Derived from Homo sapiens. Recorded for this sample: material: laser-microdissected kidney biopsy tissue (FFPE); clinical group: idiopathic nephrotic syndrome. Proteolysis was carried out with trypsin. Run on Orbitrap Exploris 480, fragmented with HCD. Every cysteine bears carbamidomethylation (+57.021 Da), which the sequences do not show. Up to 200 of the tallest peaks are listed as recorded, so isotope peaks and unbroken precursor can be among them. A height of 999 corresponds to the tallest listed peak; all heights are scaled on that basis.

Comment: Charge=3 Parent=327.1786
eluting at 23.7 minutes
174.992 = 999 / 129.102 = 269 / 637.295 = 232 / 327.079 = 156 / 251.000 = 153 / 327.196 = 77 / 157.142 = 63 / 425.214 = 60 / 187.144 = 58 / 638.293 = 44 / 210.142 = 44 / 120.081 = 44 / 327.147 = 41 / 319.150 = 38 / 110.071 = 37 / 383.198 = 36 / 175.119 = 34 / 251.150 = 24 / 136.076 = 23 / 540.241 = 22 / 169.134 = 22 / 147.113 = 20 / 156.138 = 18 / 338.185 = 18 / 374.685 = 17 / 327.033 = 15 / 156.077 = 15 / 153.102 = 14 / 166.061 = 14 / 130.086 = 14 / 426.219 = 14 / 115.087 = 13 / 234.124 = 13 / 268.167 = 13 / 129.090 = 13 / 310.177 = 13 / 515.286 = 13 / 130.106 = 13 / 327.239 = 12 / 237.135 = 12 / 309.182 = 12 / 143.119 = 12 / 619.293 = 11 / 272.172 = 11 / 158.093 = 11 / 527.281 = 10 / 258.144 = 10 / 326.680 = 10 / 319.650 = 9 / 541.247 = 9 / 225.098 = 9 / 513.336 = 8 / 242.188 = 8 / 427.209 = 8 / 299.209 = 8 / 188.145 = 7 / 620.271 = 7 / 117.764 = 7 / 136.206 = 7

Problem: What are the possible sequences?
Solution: TLKPDSYR
Confidence: secure, 99%
Also possible: -

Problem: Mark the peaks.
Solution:
  136.076 Y immonium
  158.093 y1-NH3
  175.119 y1
  187.144 a2
  188.145 a2 isotope
  319.150 y5++
  319.650 y5++ isotope
  338.185 y2
  374.685 y6-NH3++
  383.198 y6++
  425.214 y3
  426.219 y3 isotope
  540.241 y4
  541.247 y4 isotope
  620.271 y5-NH3
  637.295 y5
  638.293 y5 isotope